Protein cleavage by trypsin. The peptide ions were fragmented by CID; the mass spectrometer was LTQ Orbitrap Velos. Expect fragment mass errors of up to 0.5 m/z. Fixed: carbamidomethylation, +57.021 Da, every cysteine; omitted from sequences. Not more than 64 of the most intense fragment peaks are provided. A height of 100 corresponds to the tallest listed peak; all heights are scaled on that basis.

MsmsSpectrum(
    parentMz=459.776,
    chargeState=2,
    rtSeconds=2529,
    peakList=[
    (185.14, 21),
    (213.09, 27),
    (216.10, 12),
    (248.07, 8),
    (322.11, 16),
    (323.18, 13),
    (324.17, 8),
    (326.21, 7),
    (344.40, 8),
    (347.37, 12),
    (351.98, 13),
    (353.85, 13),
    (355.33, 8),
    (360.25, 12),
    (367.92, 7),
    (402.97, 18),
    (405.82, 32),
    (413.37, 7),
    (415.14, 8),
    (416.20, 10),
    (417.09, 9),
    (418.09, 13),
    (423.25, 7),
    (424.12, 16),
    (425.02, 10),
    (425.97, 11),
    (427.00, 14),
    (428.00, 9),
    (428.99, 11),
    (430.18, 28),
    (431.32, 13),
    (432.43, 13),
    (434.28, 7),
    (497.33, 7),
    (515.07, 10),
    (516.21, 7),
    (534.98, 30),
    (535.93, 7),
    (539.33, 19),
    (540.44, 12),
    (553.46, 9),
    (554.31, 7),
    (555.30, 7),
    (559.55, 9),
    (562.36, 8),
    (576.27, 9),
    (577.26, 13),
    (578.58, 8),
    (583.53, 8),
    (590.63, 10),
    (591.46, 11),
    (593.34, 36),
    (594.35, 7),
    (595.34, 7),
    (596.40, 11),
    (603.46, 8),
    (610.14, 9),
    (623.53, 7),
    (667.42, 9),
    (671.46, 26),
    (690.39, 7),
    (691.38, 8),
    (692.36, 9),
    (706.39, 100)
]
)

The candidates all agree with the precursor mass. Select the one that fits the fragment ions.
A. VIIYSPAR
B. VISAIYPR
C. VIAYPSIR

A
Series b and y, matched ions: 8 for A, 3 for B and 3 for C.

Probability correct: 95%
Peak labels: 430.18: y4 | 593.34: y5 | 706.39: y6 | 353.85: y6^2+ | 213.09: b2 | 185.14: a2 | 576.27: b5 or y5-17 | 594.35: y5 13C